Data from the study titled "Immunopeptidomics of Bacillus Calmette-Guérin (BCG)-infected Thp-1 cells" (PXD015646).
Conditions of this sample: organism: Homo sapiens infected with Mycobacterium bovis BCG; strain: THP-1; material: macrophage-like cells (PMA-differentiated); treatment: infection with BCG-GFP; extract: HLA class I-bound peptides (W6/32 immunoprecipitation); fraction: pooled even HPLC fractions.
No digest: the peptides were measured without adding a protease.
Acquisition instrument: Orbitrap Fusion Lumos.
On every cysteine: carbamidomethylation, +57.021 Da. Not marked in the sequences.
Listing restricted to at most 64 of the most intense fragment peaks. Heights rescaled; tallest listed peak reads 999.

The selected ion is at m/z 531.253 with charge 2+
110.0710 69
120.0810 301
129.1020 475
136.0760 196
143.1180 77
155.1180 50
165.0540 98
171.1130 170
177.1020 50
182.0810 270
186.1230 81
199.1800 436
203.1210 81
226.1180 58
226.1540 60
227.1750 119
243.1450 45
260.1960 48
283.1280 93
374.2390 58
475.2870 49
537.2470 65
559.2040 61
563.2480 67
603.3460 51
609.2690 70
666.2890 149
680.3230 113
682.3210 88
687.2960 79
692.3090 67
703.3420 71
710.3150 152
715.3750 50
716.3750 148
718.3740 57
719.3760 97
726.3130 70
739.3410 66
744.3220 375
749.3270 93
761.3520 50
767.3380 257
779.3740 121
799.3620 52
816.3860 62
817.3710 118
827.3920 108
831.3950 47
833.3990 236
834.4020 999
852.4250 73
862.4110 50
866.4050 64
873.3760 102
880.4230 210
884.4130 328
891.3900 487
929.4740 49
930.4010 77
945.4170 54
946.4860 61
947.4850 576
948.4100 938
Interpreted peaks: {"immonium F": 120.0810, "immonium Y": 136.0760, "a2": 143.1180, "b2": 171.1130, "y1": 182.0810, "b5-H2O++": 243.1450, "y2": 283.1280, "y4": 559.2040, "y6-CH4SO": 680.3230, "y5": 687.2960, "b7-CH4SO": 715.3750, "y6-H2O": 726.3130, "y6": 744.3220, "b7": 779.3740, "y7-CH4SO": 827.3920, "a8": 852.4250, "b8-H2O": 862.4110, "y7-H2O": 873.3760, "b8": 880.4230, "y8-CH4SO": 884.4130, "y7": 891.3900, "y8-H2O": 930.4010, "y8": 948.4100}
Best candidate: IGFGKM[+15.9949]ETY - very strong, 99%
Mods: oxidation on M6 | Elemental formula: C48H72N10O15S | Calculated mass: 1060.4899 Da | Matched intensity: 44% | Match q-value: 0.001 | Protein match: Cyclin-dependent kinase 17 (CDK17, Q00537) | Order taken from the database: M6-E7